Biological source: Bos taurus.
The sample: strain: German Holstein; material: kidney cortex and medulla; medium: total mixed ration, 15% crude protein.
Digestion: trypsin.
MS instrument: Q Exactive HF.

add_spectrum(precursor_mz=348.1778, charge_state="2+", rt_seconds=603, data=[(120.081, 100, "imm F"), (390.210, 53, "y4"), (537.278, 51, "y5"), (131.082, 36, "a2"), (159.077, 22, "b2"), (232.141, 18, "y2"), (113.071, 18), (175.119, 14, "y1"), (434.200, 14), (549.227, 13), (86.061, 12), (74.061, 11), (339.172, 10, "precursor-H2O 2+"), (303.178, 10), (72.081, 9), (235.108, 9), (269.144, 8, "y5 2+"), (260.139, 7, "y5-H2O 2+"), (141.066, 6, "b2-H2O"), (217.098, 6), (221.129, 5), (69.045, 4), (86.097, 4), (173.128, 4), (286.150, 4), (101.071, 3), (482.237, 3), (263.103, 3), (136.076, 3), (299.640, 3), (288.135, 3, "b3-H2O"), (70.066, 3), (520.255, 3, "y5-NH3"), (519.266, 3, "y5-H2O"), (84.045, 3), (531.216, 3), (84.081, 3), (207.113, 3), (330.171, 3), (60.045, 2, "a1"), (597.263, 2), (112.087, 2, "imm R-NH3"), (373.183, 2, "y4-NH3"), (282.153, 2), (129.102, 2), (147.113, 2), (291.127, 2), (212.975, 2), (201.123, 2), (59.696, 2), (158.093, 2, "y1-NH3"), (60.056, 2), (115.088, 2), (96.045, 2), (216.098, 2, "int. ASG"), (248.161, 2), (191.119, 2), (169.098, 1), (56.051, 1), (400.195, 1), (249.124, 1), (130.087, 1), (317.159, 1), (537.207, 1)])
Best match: SAFASGR (0.40); alternatively SAAFSGR (0.20)
The peaks leave doubt about the order of one residue pair.